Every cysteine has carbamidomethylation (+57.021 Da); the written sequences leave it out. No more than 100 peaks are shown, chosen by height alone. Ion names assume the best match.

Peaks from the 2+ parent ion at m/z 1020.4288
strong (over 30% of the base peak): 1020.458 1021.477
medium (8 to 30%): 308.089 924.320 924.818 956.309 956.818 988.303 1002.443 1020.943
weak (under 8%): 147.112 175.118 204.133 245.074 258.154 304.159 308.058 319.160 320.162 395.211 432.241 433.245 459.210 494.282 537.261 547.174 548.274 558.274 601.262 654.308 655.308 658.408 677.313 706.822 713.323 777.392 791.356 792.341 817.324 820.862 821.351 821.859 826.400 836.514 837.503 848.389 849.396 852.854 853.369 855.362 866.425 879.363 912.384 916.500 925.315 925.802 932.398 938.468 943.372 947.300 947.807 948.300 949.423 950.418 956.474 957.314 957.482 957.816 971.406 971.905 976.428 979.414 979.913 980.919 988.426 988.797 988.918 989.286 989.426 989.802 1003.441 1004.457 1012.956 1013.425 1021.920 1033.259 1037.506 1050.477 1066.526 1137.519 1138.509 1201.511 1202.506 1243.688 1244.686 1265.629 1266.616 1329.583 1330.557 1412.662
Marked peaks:
175.118	y1
258.154	y2-CH4SO
395.211	y3-CH4SO
459.210	y3
494.282	y4-CH4SO
547.174	b6-NH3
558.274	y4
601.262	y10²⁺
654.308	y5-CH4SO
655.308	y5-CH4SO+i
820.862	y15-CH4SO²⁺
848.389	y7-CH4SO
849.396	y7-CH4SO+i
852.854	y15²⁺
855.362	y6
912.384	y7
1013.425	y8
1050.477	y9-CH4SO
1137.519	y10-CH4SO
1201.511	y10
1202.506	y10+i
1329.583	y11
Leading candidate: YGDGGNFQSTTGHCVHM[Oxidation]R
Confidence in the match: 90%
Chemical formula: C83H122N28O29S2 | Calculated monoisotopic mass: 2038.8374 Da | Bond coverage: 9 of 17 | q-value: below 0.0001 | From protein: Heterogeneous nuclear ribonucleoprotein H1,-like (hnrnph1l, F1QFJ8) | Location: 242-259 | Taxon: Danio rerio | Measured neutral mass: 2038.843 Da | Residues whose order the peaks leave open: Y1-D3, G4-F7, S9-T10, H13-C14, H16-M17

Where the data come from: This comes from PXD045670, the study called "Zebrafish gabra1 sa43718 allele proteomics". The specimen is from Danio rerio. Proteomics of whole brain homogenates from zebrafish larvae carrying the gabra1 sa43718 nonsense allele compared with wildtype siblings. Pools of nine brains per genotype with two biological replicates were analysed to find proteins with abnormal expression after loss of gabra1 function. Protease: trypsin. Instrument used: Q Exactive.